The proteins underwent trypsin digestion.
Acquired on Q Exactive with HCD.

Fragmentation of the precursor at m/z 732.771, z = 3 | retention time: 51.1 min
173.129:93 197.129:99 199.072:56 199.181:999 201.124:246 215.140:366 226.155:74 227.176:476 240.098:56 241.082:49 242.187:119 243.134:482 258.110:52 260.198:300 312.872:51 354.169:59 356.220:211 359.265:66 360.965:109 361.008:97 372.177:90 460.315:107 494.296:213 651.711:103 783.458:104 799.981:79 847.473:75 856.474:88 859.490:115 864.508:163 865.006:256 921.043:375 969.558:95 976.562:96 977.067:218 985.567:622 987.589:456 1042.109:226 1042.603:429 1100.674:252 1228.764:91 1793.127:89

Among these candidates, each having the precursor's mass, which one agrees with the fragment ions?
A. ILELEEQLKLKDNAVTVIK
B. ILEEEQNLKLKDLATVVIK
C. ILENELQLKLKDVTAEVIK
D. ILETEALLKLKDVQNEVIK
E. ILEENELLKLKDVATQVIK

A = ILELEEQLKLKDNAVTVIK.

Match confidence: 0.99
Annotated peaks: 173.13 = internal-VT-CO, 199.18 = a2, 201.12 = internal-VT, 215.14 = internal-LE-CO, 227.18 = b2, 240.10 = internal-EQ-H2O, 242.19 = y2-H2O, 243.13 = internal-LE, 258.11 = internal-EQ, 260.20 = y2, 354.17 = internal-ELE-H2O, 356.22 = b3, 359.27 = y3, 372.18 = internal-ELE, 460.32 = y4, 494.30 = y9^2, 799.98 = y14^2, 859.49 = y8, 864.51 = y15^2, 865.01 = y15^2+i, 921.04 = y16^2, 976.56 = y17-H2O^2, 977.07 = y17-H2O^2+i, 985.57 = y17^2, 987.59 = y9, 1042.11 = y18^2, 1042.60 = y18^2+i, 1100.67 = y10, 1228.76 = y11